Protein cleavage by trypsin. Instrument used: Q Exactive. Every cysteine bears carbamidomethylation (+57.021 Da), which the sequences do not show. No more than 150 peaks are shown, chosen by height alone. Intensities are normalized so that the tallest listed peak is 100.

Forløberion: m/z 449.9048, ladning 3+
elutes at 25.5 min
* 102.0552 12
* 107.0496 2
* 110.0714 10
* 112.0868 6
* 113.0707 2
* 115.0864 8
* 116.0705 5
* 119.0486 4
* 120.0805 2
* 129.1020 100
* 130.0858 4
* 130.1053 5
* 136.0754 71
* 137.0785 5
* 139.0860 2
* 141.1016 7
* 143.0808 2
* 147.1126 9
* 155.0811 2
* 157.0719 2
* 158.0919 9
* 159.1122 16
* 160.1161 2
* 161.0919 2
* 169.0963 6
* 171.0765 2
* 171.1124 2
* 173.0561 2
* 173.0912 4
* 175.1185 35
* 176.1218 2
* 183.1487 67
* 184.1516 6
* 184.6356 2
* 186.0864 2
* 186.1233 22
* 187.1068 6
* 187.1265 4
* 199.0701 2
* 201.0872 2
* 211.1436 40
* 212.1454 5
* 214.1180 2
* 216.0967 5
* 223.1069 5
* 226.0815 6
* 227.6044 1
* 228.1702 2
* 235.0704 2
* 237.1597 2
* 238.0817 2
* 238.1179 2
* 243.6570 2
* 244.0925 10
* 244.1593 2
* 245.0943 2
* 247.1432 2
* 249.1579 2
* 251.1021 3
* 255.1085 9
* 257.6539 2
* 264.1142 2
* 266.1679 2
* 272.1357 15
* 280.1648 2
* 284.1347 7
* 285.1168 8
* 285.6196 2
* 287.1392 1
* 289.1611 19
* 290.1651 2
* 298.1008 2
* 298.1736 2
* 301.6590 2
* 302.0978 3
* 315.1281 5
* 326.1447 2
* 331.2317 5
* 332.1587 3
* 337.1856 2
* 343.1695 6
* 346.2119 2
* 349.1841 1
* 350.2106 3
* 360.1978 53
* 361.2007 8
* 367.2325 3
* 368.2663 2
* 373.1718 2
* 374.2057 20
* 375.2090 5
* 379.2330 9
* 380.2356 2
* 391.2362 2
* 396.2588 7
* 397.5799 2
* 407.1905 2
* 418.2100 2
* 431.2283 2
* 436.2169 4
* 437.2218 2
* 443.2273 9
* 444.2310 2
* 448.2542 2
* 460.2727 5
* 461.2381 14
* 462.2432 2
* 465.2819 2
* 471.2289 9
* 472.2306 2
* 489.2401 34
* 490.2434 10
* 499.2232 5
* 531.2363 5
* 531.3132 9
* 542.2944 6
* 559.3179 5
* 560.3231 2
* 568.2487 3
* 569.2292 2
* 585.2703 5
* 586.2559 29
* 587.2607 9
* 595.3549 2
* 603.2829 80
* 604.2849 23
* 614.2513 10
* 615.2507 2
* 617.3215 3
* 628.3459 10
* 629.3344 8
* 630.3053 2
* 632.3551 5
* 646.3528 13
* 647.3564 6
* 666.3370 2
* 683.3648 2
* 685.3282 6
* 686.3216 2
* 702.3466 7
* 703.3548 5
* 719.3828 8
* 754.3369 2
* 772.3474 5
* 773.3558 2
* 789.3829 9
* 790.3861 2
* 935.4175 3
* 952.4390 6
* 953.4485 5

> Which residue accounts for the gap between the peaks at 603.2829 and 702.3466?
It works out to 99.0637, which fits valine (V) (residue mass 99.0684).

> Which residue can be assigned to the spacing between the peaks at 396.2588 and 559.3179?
Here the gap is 163.0591, a match for tyrosine (Y) with its residue mass of 163.0633.

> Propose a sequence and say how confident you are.
- GKPIYSVNEANR | probable, 95%

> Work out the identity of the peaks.
102.0552 -> imm E; 112.0868 -> imm R-NH3; 136.0754 -> imm Y; 137.0785 -> imm Y isotope; 158.0919 -> y1-NH3; 159.1122 -> SV-CO internal; 160.1161 -> SV-CO internal isotope; 169.0963 -> b2-NH3; 173.0912 -> EA-CO internal; 175.1185 -> y1; 176.1218 -> y1 isotope; 183.1487 -> PI-CO internal; 184.1516 -> PI-CO internal isotope; 186.0864 -> AN internal; 186.1233 -> b2; 187.1068 -> SV internal; 187.1265 -> b2 isotope; 201.0872 -> EA internal; 211.1436 -> PI internal; 212.1454 -> PI internal isotope; 214.1180 -> VN internal; 216.0967 -> NE-CO internal; 223.1069 -> YS-CO internal; 226.0815 -> NE-H2O internal; 244.0925 -> NE internal; 245.0943 -> NE internal isotope; 251.1021 -> YS internal; 272.1357 -> y2-NH3; 280.1648 -> b5 2+; 289.1611 -> y2; 290.1651 -> y2 isotope; 315.1281 -> NEA internal; 343.1695 -> y3-NH3; 360.1978 -> y3; 361.2007 -> y3 isotope; 368.2663 -> a4; 374.2057 -> PIY internal; 375.2090 -> PIY internal isotope; 379.2330 -> b4-NH3; 380.2356 -> b4-NH3 isotope; 396.2588 -> b4; 461.2381 -> PIYS internal; 462.2432 -> PIYS internal isotope; 471.2289 -> y4-H2O; 472.2306 -> y4-H2O isotope; 489.2401 -> y4; 490.2434 -> y4 isotope; 542.2944 -> b5-NH3; 559.3179 -> b5; 560.3231 -> b5 isotope; 585.2703 -> y5-H2O; 586.2559 -> y5-NH3; 587.2607 -> y5-NH3 isotope; 603.2829 -> y5; 604.2849 -> y5 isotope; 628.3459 -> b6-H2O; 646.3528 -> b6; 647.3564 -> b6 isotope; 685.3282 -> y6-NH3; 702.3466 -> y6; 703.3548 -> y6 isotope; 789.3829 -> y7; 790.3861 -> y7 isotope; 935.4175 -> y8-NH3; 952.4390 -> y8; 953.4485 -> y8 isotope
Probably co-isolated: TKDGEVSTAEALK [z=3] - 147.1126 -> y1; 331.2317 -> y3; 460.2727 -> y4; 531.2363 -> b5; 531.3132 -> y5; 630.3053 -> b6; 632.3551 -> y6